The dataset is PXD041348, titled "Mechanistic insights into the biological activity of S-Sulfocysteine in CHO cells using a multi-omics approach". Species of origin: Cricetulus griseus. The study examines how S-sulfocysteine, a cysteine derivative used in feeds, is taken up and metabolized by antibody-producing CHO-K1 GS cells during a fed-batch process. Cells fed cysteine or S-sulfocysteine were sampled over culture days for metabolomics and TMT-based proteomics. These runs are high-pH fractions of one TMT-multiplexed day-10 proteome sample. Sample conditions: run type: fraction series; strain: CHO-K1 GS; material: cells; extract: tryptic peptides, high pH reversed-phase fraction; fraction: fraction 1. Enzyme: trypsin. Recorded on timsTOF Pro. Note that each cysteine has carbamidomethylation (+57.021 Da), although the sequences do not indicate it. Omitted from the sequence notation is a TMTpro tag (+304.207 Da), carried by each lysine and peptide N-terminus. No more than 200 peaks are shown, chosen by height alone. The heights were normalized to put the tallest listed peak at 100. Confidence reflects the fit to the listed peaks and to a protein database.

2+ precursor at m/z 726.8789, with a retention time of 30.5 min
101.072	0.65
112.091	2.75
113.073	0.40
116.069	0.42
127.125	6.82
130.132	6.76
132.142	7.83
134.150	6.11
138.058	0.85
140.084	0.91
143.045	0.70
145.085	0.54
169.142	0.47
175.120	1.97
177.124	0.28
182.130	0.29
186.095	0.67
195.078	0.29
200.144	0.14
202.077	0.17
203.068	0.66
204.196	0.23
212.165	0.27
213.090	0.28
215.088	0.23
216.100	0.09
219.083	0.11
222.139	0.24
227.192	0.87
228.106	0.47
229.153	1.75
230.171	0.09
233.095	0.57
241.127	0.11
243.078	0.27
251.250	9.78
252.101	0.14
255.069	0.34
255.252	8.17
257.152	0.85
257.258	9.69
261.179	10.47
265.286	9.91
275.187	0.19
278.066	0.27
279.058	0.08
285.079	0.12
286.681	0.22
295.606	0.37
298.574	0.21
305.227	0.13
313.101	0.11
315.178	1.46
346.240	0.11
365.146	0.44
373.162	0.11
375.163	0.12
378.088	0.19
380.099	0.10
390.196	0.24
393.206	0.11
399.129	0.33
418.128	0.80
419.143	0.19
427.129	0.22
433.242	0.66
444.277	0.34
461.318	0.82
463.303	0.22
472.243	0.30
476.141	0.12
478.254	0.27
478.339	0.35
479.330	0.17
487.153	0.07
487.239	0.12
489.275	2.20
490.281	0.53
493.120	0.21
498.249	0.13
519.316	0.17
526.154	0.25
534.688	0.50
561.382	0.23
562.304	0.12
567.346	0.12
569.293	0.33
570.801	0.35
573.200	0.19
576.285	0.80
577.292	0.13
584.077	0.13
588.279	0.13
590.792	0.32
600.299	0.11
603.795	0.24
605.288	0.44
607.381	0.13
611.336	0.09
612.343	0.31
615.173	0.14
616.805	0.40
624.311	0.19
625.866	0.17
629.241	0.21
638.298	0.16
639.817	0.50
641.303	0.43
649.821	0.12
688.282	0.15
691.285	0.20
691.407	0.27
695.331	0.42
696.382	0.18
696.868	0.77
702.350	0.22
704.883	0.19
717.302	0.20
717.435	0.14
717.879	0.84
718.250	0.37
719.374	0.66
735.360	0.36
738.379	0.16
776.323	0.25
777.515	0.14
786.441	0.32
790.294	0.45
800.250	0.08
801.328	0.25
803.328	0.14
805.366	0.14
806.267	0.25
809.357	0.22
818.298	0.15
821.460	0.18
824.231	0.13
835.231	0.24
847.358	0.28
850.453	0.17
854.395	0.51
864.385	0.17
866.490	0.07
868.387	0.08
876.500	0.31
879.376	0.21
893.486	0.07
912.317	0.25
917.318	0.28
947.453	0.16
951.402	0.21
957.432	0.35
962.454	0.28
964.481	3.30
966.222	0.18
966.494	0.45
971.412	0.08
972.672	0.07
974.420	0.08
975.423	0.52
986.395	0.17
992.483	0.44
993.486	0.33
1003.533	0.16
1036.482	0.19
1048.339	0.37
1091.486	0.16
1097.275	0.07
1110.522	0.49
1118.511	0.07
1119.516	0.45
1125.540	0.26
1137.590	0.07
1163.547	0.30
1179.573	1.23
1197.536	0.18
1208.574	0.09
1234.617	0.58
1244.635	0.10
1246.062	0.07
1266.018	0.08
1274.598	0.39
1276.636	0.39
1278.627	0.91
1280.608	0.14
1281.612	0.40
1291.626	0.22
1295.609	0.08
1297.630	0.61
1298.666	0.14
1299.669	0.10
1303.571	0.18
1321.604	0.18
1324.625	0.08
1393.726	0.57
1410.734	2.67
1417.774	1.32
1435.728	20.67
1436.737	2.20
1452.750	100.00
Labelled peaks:
- y1 +R, 175.12
- y4 +SQV, 489.28
- y6 +MD, 735.36
- y7 +E, 864.39
- b1 +R, 461.32
- b5, 964.48
- b7 +SQ, 1179.57
- b8 +V, 1278.63
- b8²⁺, 639.82
- y4-NH3, 472.24
- y7-NH3, 847.36
- y8-H2O, 974.42
- y8-NH3, 975.42
- b5-NH3, 947.45
- a2, 561.38
- precursor-H2O²⁺, 717.88
- precursor, 1452.75
- imm. Q, 101.07
- reporter ion, 127.13
- reporter ion, 130.13
- reporter ion, 132.14
- reporter ion, 134.15
- y4 13C, 490.28
Assignment: RQEMDSQVR (prob. 0.90)
Modifications: only the fixed ones; Calculated mass: 1451.7476 Da; Explained intensity: 53%; Bonds covered: 6 of 8; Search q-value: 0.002; Measured neutral mass: 1451.743 Da